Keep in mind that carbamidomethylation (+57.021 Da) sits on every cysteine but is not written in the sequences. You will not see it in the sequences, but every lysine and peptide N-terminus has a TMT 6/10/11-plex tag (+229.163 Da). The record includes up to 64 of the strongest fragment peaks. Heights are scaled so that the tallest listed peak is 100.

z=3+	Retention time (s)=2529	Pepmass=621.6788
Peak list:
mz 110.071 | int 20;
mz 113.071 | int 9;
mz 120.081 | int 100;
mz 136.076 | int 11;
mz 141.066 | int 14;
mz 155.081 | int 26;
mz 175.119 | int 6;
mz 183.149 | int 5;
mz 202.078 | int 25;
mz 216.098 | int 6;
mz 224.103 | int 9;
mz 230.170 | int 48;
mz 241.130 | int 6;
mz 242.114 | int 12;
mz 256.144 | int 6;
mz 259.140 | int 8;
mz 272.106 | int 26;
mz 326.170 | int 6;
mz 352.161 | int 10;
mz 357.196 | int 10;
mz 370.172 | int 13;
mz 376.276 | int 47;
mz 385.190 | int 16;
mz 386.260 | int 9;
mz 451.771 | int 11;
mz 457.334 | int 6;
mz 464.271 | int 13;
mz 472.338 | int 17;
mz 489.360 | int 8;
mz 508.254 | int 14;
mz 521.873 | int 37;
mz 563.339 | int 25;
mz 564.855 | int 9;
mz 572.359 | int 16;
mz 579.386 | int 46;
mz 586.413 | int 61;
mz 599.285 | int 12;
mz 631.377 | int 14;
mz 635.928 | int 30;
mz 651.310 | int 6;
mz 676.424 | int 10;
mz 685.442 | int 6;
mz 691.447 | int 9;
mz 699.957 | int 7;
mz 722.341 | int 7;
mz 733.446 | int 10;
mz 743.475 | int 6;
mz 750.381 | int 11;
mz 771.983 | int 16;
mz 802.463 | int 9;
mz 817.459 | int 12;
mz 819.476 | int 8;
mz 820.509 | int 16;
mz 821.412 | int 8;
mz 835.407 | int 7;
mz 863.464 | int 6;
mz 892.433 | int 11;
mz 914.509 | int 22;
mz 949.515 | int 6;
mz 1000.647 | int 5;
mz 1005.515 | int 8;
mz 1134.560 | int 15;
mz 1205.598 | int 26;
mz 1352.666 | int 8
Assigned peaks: 175.119: y1 | 631.377: y5 | 817.459: y6 | 914.509: y7 | 464.271: b2 | 563.339: b3 | 676.424: b4 | 733.446: b5 | 949.515: b7 | 802.463: b6-H2O | 136.076: Y immonium | 230.170: whole tag
Putative IDs:
1) YAVLGSEPWTEIIR (prob. 60%)
2) YAVLGSEPWTELIR (prob. 30%)
Neutral mass: 1862.015 Da

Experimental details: Sample source (organism): Chryseobacterium sp. P567. Recorded for this sample: strain: WX1; material: cells; time: 24 h; medium: doxycycline degradation medium. The peptides come from proteins digested with trypsin. The spectra come from Orbitrap Exploris 480, and fragmentation was by HCD.